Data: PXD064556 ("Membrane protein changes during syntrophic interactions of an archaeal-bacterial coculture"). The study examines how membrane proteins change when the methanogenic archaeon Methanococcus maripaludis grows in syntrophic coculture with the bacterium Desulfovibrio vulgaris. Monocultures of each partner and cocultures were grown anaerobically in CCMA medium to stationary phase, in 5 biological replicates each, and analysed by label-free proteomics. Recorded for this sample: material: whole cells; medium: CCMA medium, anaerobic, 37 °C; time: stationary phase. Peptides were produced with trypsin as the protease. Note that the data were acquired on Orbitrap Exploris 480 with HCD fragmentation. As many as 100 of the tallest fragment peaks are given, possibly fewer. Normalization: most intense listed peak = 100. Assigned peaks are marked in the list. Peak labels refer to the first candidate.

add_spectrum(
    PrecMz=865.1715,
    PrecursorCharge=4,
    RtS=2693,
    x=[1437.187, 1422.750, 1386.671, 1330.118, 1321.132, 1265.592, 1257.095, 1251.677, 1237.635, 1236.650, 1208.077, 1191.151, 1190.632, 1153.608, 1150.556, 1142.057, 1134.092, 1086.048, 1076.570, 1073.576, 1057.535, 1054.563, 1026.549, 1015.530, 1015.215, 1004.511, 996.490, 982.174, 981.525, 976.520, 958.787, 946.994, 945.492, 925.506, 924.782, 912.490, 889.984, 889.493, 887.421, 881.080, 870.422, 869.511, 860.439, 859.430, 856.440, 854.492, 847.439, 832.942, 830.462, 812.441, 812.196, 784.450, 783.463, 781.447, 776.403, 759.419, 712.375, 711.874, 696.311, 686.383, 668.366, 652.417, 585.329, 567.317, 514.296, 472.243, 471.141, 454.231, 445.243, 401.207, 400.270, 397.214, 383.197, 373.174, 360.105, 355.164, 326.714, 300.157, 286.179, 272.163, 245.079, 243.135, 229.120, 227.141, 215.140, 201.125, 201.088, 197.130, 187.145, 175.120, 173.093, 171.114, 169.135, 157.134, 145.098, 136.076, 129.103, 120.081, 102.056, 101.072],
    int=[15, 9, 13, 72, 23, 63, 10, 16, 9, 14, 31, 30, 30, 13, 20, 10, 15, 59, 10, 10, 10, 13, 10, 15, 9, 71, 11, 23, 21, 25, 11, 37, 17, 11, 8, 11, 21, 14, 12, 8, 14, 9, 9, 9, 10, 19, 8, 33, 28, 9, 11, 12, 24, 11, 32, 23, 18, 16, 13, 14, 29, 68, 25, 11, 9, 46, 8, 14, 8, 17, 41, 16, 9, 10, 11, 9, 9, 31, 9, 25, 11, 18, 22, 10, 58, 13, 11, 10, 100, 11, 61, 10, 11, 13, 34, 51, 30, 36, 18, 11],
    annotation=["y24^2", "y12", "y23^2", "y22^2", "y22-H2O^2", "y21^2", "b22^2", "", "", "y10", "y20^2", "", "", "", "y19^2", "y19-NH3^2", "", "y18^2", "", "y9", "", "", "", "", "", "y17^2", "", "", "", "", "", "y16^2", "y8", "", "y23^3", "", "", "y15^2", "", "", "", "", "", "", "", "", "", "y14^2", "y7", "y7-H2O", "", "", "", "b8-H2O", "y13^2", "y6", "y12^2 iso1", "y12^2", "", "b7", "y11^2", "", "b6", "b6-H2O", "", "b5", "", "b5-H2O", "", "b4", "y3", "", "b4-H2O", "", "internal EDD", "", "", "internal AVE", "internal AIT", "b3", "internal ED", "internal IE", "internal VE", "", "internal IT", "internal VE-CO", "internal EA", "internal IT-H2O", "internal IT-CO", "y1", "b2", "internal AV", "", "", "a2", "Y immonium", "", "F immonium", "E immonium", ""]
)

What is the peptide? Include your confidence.
TAVEAITIEDDEYDDLLESVYKDAPFDKPR (confident, 99%)

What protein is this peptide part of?
DUF748 domain-containing protein (DVU_0961, Q72DG8, Nitratidesulfovibrio vulgaris), residues 1252 to 1281.